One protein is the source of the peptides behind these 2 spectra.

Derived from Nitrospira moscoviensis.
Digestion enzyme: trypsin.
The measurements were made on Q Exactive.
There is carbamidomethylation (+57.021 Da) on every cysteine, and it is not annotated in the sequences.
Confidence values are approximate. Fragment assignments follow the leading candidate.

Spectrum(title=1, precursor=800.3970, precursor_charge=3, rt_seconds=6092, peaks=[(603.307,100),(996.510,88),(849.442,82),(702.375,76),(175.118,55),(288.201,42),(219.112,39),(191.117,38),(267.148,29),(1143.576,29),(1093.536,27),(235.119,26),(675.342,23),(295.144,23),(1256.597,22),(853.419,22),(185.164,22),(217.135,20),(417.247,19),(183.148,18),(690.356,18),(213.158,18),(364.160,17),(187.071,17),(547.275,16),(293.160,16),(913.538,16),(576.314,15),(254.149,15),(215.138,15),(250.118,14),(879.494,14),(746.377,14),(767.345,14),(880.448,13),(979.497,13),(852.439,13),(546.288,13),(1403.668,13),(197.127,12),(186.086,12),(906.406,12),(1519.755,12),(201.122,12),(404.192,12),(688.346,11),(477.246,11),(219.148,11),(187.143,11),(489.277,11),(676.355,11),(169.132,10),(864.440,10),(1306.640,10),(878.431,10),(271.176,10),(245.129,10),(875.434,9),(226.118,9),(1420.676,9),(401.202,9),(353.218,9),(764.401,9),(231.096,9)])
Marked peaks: 175.118 y1 +R, 288.201 y2 +L, 417.247 y3 +E, 546.288 y4 +E, 603.307 y5 +G, 702.375 y6 +V, 849.442 y7 +F, 996.510 y8 +F, 1143.576 y9 +F, 1306.640 y10 +Y, 1420.676 y11 +N, 1519.755 y12 +V, 219.112 b2 +FA, 404.192 b4 +GQ, 767.345 b7 +PEH, 979.497 b9 +IV, 1093.536 b10 +N, 547.275 b10++, 1256.597 b11 +Y, 1403.668 b12 +F, 271.176 y2-NH3, 191.117 a2, 185.164 internal IV-CO, 186.086 internal GQ, 187.071 internal GE, 213.158 internal IV, 226.118 internal QP, 267.148 internal FF-CO, 295.144 internal FF, 364.160 internal PEH, 477.246 internal PEHI, 576.314 internal PEHIV, 690.356 internal PEHIVN
Call: FAGQPEHIVNYFFFVGEELR
Estimated confidence: 99%
Competing matches: none found

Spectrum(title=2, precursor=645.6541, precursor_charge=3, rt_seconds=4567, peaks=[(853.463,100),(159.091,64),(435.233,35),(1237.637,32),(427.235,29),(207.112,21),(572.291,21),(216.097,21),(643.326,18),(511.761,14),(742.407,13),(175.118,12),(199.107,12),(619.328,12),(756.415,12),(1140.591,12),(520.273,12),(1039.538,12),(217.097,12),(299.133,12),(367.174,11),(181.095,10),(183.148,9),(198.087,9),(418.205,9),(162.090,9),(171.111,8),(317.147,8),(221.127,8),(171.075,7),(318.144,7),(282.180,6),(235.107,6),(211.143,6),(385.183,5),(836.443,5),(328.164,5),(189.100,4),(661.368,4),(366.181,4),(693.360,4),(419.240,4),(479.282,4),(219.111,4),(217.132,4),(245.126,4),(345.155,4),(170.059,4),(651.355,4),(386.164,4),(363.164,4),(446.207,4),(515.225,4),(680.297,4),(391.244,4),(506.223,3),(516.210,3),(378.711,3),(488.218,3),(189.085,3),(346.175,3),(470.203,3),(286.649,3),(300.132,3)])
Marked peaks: 175.118 y1 +R, 435.233 y3 +PY, 572.291 y4 +H, 286.649 y4++, 643.326 y5 +A, 756.415 y6 +L, 378.711 y6++, 853.463 y7 +P, 427.235 y7++, 1039.538 y8 +W, 520.273 y8++, 1140.591 y9 +T, 1237.637 y10 +P, 619.328 y10++, 235.107 b2 +FS, 418.205 y3-NH3, 836.443 y7-NH3, 511.761 y8-NH3++, 217.097 b2-H2O, 318.144 b3-H2O, 680.297 b6-H2O, 207.112 a2, 171.075 internal ST-H2O, 171.111 internal PT-CO, 181.095 internal PT-H2O, 183.148 internal PL-CO, 189.085 internal ST, 198.087 internal TN-H2O, 199.107 internal PT, 211.143 internal PL, 216.097 internal TN, 217.132 internal FP-CO, 245.126 internal FP, 282.180 internal PLA, 299.133 internal TNT-H2O, 317.147 internal TNT, 328.164 internal TFP-H2O, 345.155 internal NTF-H2O, 346.175 internal TFP, 363.164 internal NTF, 367.174 internal PTW-H2O, 385.183 internal PTW, 419.240 internal PLAH, 159.091 imm(W)
Call: FSTNTFPTWPLAHPYR
Estimated confidence: 99%
Competing matches: none found

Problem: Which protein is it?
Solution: Glutamate synthase [NADPH] large chain (gltB, A0A0K2GHL8).